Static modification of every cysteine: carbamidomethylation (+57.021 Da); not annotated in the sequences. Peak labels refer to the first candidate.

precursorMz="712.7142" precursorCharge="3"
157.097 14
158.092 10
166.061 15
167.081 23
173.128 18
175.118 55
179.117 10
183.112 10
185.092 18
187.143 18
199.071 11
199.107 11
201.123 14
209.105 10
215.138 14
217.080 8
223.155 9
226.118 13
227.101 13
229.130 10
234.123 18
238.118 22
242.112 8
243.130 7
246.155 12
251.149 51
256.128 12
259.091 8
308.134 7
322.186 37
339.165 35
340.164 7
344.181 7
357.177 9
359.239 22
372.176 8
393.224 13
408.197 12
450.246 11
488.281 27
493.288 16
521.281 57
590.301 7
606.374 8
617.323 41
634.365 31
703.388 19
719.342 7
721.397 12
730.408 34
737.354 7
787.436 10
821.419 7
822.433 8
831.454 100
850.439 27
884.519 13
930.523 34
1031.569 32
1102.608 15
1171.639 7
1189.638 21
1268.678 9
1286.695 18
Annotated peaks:
157.10 → PS-CO internal
158.09 → y1-NH3
167.08 → PS-H2O internal
173.13 → LS-CO internal
175.12 → y1
183.11 → LS-H2O internal
185.09 → PS internal
187.14 → TI-CO internal
199.07 → SE-H2O internal
199.11 → EP-CO internal
201.12 → LS internal
215.14 → TI internal
217.08 → SE internal
223.16 → a2
227.10 → EP internal
229.13 → y2-NH3
238.12 → PSA-H2O internal
246.16 → y2
251.15 → b2
256.13 → PSA internal
259.09 → EE internal
322.19 → b3
344.18 → TIE internal
357.18 → PSAT internal
359.24 → y3
372.18 → IEE internal
393.22 → b4
450.25 → b5
488.28 → y4
493.29 → a6
521.28 → b6
606.37 → a7
617.32 → y5
634.37 → b7
703.39 → b8-H2O
721.40 → b8
730.41 → y6
831.45 → y7
850.44 → b9
930.52 → y8
1031.57 → y9
1102.61 → y10
1171.64 → y11-H2O
1189.64 → y11
1268.68 → y12-H2O
1286.70 → y12
What it could be:
* IHAAGALSEPSATVTIEELAR: 0.99
Modified residues: none; Molecular formula: C92H154N26O32; From protein: Alpha-1B-glycoprotein isoform X1 (A1BG, A0A6J0B390); Organism: Vicugna pacos; Residues the ladder does not order: I1-H2

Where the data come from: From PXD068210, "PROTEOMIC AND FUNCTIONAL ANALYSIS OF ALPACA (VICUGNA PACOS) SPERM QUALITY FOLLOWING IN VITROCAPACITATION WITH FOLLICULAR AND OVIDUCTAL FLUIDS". Organism(s): Vicugna pacos. The proteins underwent trypsin digestion. Which instrument and fragmentation? Q Exactive and HCD.